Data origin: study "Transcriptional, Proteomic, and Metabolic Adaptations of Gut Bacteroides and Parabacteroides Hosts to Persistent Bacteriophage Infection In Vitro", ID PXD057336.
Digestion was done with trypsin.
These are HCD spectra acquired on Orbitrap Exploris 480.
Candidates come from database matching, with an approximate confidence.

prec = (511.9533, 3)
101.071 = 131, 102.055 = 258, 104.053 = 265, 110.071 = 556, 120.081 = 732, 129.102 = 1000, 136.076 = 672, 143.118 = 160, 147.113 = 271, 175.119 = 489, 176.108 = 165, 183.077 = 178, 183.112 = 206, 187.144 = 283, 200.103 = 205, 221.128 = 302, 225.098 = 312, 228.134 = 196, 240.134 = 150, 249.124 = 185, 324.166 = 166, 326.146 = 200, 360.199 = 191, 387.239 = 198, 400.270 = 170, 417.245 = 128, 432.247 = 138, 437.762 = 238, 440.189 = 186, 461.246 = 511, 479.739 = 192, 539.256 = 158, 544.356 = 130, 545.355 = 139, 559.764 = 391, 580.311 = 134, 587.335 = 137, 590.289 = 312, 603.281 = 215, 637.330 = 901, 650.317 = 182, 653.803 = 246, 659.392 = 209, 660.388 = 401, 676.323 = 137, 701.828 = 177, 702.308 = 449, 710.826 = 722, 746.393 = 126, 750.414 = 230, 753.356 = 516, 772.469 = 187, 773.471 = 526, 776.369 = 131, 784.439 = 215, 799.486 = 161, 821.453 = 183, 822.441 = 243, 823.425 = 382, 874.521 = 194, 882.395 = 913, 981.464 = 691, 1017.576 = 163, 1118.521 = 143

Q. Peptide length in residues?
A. It has 13 residues.

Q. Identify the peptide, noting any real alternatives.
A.
1. MKEKPVAIGYLER | almost certain, 99%

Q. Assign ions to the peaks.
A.
102.055  imm E
104.053  imm M
136.076  imm Y
175.119  y1
417.245  y3
580.311  y4
637.330  y5
750.414  y6
784.439  b7
821.453  y7
1017.576  y9

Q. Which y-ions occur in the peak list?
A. y1, y3, y4, y5, y6, y7 and y9.

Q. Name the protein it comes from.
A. Bifunctional dihydroorotate dehydrogenase B NAD binding subunit/NADPH-dependent glutamate synthase (DW011_06835, A0A415M308, Bacteroides thetaiotaomicron), residues 408 to 420; the same sequence is also encoded elsewhere (other genes: 8).